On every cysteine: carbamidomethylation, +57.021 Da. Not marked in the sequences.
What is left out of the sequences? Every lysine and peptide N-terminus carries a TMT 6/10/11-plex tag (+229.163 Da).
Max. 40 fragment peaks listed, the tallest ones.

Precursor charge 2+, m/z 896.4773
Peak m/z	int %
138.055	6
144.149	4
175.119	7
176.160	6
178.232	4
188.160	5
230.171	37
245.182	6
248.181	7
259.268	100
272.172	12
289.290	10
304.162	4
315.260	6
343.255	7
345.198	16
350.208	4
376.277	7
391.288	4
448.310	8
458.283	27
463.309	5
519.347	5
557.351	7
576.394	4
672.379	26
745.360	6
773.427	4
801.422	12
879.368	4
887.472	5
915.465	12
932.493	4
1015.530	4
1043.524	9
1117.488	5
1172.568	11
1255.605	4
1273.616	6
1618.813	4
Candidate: N[Deamidated]EGVDNEEVISK - 80%; alternatively anything else - 20%
Precursor neutral mass: 1790.940 Da
Fragment annotation: cleaved tag (230.171) | b1 (345.198) | y1 (376.277) | b5 (745.360) | y2 (463.309) | prec-H2O++ (887.472) | b8 (1117.488) | y3 (576.394)

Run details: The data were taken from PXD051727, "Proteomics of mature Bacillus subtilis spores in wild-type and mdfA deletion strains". Source species: Bacillus subtilis PY79. Recorded for this sample: strain: PY79; material: mature spores; extract: high pH reversed-phase peptide fraction; fraction: 1. enzyme=trypsin. The mass spectrometer was Orbitrap Fusion.